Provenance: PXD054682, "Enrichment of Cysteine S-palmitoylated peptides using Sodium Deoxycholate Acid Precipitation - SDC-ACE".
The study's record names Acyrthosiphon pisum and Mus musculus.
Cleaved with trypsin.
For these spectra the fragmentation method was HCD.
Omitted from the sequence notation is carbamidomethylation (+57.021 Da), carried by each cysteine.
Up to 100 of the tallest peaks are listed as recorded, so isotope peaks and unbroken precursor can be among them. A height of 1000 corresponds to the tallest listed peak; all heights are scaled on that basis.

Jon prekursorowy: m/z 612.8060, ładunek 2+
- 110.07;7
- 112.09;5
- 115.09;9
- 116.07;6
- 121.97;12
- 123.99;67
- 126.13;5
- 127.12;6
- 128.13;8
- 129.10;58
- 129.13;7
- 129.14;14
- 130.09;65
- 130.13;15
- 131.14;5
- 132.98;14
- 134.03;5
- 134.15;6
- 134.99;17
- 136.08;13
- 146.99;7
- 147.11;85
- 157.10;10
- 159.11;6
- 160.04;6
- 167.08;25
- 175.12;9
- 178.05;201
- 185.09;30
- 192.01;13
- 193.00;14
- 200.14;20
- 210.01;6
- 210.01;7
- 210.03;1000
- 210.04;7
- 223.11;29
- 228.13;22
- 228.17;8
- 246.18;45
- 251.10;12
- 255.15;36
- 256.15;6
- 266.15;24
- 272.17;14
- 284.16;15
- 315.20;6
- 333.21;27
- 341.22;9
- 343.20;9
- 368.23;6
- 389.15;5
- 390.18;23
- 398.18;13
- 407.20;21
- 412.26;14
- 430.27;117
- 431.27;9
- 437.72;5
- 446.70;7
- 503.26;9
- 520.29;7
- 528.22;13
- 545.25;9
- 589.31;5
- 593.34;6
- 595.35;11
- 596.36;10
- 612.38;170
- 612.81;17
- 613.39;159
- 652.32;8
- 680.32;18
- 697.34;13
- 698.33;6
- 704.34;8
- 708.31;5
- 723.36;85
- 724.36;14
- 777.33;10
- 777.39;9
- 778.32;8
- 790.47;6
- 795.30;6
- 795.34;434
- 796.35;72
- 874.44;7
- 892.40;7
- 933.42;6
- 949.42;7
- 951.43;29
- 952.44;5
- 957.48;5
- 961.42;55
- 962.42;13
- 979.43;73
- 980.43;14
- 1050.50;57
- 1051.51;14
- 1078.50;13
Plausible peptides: {"SYRLCDPSVK": "99%"}
Formula: C52H85N15O17S | Error: +0.5 ppm | Backbone bonds with an ion: 8 of 9 | Species: Mus musculus | Order taken from the database: S1-Y2
Identified fragments:
y1 147.11
y2 246.18
y3 333.21
y4 430.27
b2 251.10
b3 407.20
b4 520.29
b5 680.32
b6 795.34
b6++ 398.18
b7 892.40
b7++ 446.70
b8 979.43
b9 1078.50
y1-H2O 129.10
y1-NH3 130.09
y2-H2O 228.17
y3-H2O 315.20
y4-H2O 412.26
y8-NH3 957.48
b3-NH3 390.18
b4-NH3 503.26
b6-H2O 777.33
b6-NH3 778.32
b8-H2O 961.42
a2 223.11
a5 652.32
a8 951.43
a9 1050.50
prec++ 612.81
int(PSV-H2O) 266.15
int(PSV) 284.16
int(LCD) 389.15
int(RLCD) 545.25
imm(R-NH3) 112.09
imm(Y) 136.08
y4 M+1 431.27
b6 M+1 796.35
a8 M+1 952.44
b8-H2O M+1 962.42
b8 M+1 980.43
a9 M+1 1051.51